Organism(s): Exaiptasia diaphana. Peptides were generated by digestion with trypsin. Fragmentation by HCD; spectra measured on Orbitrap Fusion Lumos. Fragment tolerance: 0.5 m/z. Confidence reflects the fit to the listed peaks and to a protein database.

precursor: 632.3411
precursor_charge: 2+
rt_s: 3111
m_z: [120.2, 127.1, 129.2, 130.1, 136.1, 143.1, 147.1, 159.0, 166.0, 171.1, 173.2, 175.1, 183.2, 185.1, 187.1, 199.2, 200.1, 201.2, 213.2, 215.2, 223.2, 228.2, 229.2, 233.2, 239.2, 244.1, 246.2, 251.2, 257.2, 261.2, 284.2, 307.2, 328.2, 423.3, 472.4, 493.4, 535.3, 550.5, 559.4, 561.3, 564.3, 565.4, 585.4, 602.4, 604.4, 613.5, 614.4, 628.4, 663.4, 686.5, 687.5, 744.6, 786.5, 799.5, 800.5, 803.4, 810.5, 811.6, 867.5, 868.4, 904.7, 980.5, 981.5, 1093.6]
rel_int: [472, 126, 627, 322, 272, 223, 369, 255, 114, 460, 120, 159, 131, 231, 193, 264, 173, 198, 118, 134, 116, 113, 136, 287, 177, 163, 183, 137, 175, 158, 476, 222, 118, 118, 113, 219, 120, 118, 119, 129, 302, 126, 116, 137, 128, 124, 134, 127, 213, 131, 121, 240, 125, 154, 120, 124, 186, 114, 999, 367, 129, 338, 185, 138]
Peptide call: VALIGFVAGEC(+57.02)K [very high]
PTMs: carbamidomethylation on C11 | Mass error: -1.3 ppm | Share of listed intensity explained: 46% | Bond coverage: 9 of 11 | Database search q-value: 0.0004 | Source protein: Uncharacterized protein (A0A913XAF6) | Protein positions: 444-455 | Protein's organism: Exaiptasia diaphana | Order not shown by the fragments: V1-A2, G9-E10
Peak annotations: y8 = 867.5, y1-H2O = 129.2, b3 = 284.2, F immonium = 120.2, b2 = 171.1, y1 = 147.1, y8 M+1 = 868.4, y9 = 980.5, y5 = 564.3, a2 = 143.1, y2 = 307.2, y4 = 493.4, y6 = 663.4, y7 = 810.5, y9 M+1 = 981.5, y10 = 1093.6, y5 M+1 = 565.4, y7 M+1 = 811.6